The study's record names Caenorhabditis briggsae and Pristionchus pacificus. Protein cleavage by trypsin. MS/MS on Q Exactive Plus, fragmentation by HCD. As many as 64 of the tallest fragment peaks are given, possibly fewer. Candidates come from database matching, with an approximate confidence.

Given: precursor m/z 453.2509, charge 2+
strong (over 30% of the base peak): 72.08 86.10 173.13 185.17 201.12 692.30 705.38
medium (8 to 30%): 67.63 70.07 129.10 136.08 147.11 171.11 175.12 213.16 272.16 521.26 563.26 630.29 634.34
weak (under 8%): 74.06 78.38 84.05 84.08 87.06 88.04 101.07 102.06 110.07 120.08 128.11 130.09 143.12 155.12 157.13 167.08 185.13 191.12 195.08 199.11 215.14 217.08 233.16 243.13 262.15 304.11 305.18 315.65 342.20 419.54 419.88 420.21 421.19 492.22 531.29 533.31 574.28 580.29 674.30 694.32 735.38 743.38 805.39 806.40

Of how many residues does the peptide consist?
The peptide has 9 residues.

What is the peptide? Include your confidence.
SIAITDSAK
Reliability: 99%
Other contenders: none close

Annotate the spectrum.
173.13  a2
86.10  Imm-L/I
705.38  y7
201.12  b2
129.10  y1-H2O
521.26  y5
272.16  b3
634.34  y6
147.11  y1
84.08  Imm-K-NH3
74.06  Imm-T
305.18  y3
185.13  internal IA
157.13  internal IA-CO
215.14  internal IT
420.21  y4
130.09  y1-NH3
88.04  Imm-D
217.08  internal TD
304.11  internal TDS

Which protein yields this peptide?
Uncharacterized protein (WBGene00282326, A0A8R1Z6F4, Pristionchus pacificus), residues 1087 to 1095.

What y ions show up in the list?
y1, y3, y4, y5, y6 and y7.